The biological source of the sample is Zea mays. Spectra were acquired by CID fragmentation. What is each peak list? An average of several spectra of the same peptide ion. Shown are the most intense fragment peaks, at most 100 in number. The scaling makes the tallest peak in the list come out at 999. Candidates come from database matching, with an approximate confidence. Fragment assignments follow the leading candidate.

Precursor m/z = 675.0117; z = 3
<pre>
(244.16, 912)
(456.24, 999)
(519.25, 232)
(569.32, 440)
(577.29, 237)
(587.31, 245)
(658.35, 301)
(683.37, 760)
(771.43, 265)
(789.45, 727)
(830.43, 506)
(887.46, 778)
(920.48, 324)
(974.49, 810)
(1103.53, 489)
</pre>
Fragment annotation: 456.24 (y4) | 244.16 (y2) | 974.49 (y9) | 887.46 (y8) | 683.37 (y6) | 789.45 (b7) | 830.43 (y7) | 1103.53 (y10) | 569.32 (y5) | 920.48 (b8) | 658.35 (b6-18) | 771.43 (b7-18) | 587.31 (b5-18)
Potential peptides:
1) LVYQTALMESGFNLPDPK, 99%
Modifications: none
Formula: C92H143N21O28S
Residues the ladder does not order: L1-L7, P15-D16, P17-K18